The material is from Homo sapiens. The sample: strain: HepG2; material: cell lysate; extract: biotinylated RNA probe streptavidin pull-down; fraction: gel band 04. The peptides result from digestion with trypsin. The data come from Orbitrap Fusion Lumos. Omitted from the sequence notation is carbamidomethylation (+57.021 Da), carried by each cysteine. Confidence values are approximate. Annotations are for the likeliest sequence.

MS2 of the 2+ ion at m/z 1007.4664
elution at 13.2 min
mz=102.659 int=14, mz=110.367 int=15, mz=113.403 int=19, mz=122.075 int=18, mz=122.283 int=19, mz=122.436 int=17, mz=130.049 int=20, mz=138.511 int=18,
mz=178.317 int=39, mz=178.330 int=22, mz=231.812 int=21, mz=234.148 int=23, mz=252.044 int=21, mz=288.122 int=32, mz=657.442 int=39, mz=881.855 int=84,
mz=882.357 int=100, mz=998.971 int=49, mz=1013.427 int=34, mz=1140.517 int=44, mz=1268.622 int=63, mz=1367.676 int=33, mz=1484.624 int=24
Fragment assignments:
* 234.148 = y2
* 1140.517 = y10
* 1268.622 = y11
* 1367.676 = y12
* 288.122 = b3
* 998.971 = precursor-NH3^2+
Interpretation: TEGETEVKKDEAGENYSK, very likely, 90%
Modifications: none | Chemical formula: C83H132N22O36 | Share of listed intensity explained: 32% | Cleavages seen: 5 of 17 | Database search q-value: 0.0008 | Taxon: Homo sapiens | Order taken from the database: T1-G3, E4-E6, K9-Y16, S17-K18